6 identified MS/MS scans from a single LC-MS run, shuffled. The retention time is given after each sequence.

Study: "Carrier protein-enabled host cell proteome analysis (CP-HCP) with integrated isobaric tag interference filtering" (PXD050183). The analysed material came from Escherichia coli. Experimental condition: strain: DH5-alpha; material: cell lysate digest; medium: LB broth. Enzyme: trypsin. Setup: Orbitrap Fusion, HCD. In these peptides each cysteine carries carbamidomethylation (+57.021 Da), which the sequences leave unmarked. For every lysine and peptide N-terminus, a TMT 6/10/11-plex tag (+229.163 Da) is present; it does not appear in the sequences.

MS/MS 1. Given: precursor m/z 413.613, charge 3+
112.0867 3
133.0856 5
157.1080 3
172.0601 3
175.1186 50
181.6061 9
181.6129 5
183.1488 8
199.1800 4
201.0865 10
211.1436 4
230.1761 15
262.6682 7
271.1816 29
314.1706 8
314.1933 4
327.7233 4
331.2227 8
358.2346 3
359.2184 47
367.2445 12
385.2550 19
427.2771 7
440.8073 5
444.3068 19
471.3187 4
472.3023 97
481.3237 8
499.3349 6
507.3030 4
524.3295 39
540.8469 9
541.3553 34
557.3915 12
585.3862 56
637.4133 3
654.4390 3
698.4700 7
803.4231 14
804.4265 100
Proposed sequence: ELLIPIRR
Probability: 99%
Interpreted peaks: 175.1186 = y1 +R; 331.2227 = y2 +R; 444.3068 = y3 +I; 541.3553 = y4 +P; 271.1816 = y4++; 654.4390 = y5 +I; 327.7233 = y5++; 440.8073 = y7++ +LL; 359.2184 = b1 +E; 472.3023 = b2 +L; 585.3862 = b3 +L; 698.4700 = b4 +I; 157.1080 = y1-H2O; 314.1933 = y2-NH3; 427.2771 = y3-NH3; 524.3295 = y4-NH3; 262.6682 = y4-NH3++; 637.4133 = y5-NH3; 557.3915 = a3; 183.1488 = IP-CO internal; 211.1436 = IP internal; 367.2445 = PIR internal; 112.0867 = immonium R-NH3
Recorded at 23.9 min

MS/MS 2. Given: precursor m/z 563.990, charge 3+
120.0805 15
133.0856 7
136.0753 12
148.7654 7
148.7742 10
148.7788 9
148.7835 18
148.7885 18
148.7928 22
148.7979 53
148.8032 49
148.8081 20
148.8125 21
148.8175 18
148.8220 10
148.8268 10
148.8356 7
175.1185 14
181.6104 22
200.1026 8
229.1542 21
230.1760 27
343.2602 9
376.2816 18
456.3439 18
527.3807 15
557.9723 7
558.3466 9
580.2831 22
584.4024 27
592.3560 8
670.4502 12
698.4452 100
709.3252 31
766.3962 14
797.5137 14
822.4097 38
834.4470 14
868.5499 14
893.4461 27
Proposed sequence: ILAGNVALENSGFR
Probability: 99%
Interpreted peaks: 175.1185 = y1 +R; 580.2831 = y5; 709.3252 = y6 +E; 822.4097 = y7 +L; 893.4461 = y8 +A; 343.2602 = b1 +I; 456.3439 = b2 +L; 527.3807 = b3 +A; 584.4024 = b4 +G; 698.4452 = b5 +N; 797.5137 = b6 +V; 868.5499 = b7 +A; 670.4502 = a5; 120.0805 = immonium F
Recorded at 58.3 min

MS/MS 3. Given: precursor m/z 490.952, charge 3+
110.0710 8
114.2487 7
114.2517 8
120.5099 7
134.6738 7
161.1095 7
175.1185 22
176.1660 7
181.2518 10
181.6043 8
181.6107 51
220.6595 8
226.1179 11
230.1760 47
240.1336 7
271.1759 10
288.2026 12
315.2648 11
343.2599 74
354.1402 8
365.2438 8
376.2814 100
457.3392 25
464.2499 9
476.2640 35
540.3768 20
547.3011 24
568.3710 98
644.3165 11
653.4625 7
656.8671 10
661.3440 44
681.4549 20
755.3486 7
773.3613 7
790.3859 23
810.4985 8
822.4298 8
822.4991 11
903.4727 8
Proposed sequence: LPQLENAGMLR
Probability: 99%
Interpreted peaks: 175.1185 = y1 +R; 288.2026 = y2 +L; 476.2640 = y4 +GM; 547.3011 = y5 +A; 661.3440 = y6 +N; 790.3859 = y7 +E; 903.4727 = y8 +L; 681.4549 = b4; 810.4985 = b5 +E; 271.1759 = y2-NH3; 644.3165 = y6-NH3; 773.3613 = y7-NH3; 226.1179 = PQ internal
Recorded at 52.6 min

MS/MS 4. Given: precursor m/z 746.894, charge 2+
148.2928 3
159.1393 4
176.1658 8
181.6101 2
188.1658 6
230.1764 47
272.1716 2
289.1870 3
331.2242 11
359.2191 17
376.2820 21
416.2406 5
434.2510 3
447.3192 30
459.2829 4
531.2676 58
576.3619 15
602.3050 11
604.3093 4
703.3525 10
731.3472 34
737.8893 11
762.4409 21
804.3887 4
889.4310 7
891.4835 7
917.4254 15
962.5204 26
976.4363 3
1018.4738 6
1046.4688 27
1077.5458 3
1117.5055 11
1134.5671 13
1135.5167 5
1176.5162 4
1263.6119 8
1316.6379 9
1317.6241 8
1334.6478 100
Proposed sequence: EGDAEWEAK
Probability: 99%
Interpreted peaks: 376.2820 = y1 +K; 447.3192 = y2 +A; 576.3619 = y3 +E; 762.4409 = y4 +W; 891.4835 = y5 +E; 962.5204 = y6 +A; 1077.5458 = y7 +D; 1134.5671 = y8 +G; 359.2191 = b1 +E; 416.2406 = b2 +G; 531.2676 = b3 +D; 602.3050 = b4 +A; 731.3472 = b5 +E; 917.4254 = b6 +W; 1046.4688 = b7 +E; 1117.5055 = b8 +A; 331.2242 = a1; 703.3525 = a5; 889.4310 = a6; 1018.4738 = a7; 737.8893 = prec-H2O++
Recorded at 7.7 min

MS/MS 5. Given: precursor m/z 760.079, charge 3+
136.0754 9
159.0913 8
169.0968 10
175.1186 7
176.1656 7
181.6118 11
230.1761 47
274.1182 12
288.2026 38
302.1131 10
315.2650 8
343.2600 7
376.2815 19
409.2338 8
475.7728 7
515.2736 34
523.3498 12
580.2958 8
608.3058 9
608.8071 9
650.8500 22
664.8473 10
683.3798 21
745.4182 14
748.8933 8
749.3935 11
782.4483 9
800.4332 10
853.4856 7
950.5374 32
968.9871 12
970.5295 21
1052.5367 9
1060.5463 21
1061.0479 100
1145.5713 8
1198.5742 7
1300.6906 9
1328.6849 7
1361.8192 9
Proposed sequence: ICTGRPDEGIPAVCFK
Probability: 99%
Interpreted peaks: 376.2815 = y1 +K; 523.3498 = y2 +F; 683.3798 = y3 +C; 782.4483 = y4 +V; 853.4856 = y5 +A; 950.5374 = y6 +P; 475.7728 = y6++; 343.2600 = b1 +I; 409.2338 = b5++; 515.2736 = b7++ +PD; 608.3058 = b9++ +EG; 1328.6849 = b10 +I; 664.8473 = b10++; 748.8933 = b12++ +PA; 800.4332 = b5-NH3; 1198.5742 = b9-NH3; 315.2650 = a1; 1300.6906 = a10; 608.8071 = b9++ iso1; 749.3935 = b12++ iso1
Recorded at 49.6 min

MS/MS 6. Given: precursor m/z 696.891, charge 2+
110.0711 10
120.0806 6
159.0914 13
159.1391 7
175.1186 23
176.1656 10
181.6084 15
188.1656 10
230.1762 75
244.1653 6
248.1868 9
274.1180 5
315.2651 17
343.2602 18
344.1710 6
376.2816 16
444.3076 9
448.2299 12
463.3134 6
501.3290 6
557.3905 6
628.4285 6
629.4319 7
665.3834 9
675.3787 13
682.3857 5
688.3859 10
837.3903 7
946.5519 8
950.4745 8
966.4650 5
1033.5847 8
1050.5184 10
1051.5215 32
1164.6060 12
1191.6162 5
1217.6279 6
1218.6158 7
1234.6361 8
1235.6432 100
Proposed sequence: ITLATSESWR
Probability: 99%
Interpreted peaks: 175.1186 = y1 +R; 448.2299 = y3 +SW; 1050.5184 = y9; 343.2602 = b1 +I; 444.3076 = b2 +T; 557.3905 = b3 +L; 628.4285 = b4 +A; 344.1710 = y2-NH3; 315.2651 = a1; 688.3859 = prec-NH3++; 159.0914 = immonium W
Recorded at 27.8 min